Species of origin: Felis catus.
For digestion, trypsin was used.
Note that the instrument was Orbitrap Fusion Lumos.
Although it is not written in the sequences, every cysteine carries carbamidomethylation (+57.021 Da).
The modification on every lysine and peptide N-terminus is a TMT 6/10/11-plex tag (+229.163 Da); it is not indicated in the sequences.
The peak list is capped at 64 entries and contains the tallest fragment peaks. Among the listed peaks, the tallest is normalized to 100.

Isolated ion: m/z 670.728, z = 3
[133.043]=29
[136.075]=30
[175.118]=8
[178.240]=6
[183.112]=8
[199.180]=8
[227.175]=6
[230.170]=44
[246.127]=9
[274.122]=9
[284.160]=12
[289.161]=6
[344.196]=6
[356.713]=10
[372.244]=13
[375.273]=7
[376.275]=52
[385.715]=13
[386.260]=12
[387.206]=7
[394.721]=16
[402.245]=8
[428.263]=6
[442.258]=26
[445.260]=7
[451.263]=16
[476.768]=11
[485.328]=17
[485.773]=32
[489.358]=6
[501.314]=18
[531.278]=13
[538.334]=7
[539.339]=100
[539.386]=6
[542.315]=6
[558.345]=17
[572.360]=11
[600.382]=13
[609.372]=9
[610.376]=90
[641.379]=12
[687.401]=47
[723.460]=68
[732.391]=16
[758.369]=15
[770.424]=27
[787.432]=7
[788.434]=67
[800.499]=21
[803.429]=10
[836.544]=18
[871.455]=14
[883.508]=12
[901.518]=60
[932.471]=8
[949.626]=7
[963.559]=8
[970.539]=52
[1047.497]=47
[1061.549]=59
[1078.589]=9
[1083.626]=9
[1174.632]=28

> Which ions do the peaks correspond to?
y1 +K (376.275), y2 +Y (539.339), y3 +A (610.376), y4 +L (723.460), y5 +L (836.544), y6 +L (949.626), b2 +QS (445.260), b3 +L (558.345), b5 +ET (788.434), b6 +I (901.518), b7 +C (1061.549), b8 +L (1174.632), b5-18 (770.424), b6-18 (883.508), LL-28 internal (199.180), LL internal (227.175), IC-28 internal (246.127), IC internal (274.122), ICL internal (387.206), immonium C(cam) (133.043), immonium Y (136.075), whole tag (230.170)

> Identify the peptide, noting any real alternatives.
1) QSLETICLLLAYK	99%